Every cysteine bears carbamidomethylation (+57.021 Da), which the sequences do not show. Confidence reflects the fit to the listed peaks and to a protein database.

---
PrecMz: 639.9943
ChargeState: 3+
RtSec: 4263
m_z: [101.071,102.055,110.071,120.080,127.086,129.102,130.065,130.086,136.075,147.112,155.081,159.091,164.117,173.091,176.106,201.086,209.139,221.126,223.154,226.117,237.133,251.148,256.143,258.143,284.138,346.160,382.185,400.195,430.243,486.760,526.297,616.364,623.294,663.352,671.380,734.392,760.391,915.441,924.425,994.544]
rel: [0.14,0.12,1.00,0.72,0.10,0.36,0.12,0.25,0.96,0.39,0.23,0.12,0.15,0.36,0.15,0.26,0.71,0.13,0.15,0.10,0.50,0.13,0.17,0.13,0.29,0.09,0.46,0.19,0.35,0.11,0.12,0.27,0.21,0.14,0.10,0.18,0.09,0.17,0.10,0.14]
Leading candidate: HVYPGSPWFIAHHIEK
Confidence: 0.90
Modified residues: none; Calculated mass: 1916.9686 Da; Precursor error: -3.9 ppm; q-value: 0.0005; Observed mass: 1916.961 Da; Order taken from the database: H1-V2, P4-W8, F9-I10, H13-E15
Fragment ions: y1 = 147.112 | y4 = 526.297 | y5 = 663.352 | y6 = 734.392 | y8 = 994.544 | b2 = 237.133 | b3 = 400.195 | b8 = 924.425 | y1-H2O = 129.102 | y1-NH3 = 130.086 | y2-H2O = 258.143 | b3-H2O = 382.185 | b6-H2O = 623.294 | a2 = 209.139 | internal PG-CO = 127.086 | internal PG = 155.081 | internal HI-CO = 223.154 | internal HI = 251.148 | internal PW-CO = 256.143 | internal PW = 284.138 | internal AHH = 346.160 | immonium E = 102.055 | immonium H = 110.071 | immonium F = 120.080 | immonium Y = 136.075 | immonium W = 159.091

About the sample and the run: Digestion enzyme: trypsin. The peptide ions were fragmented by HCD; the mass spectrometer was Q Exactive.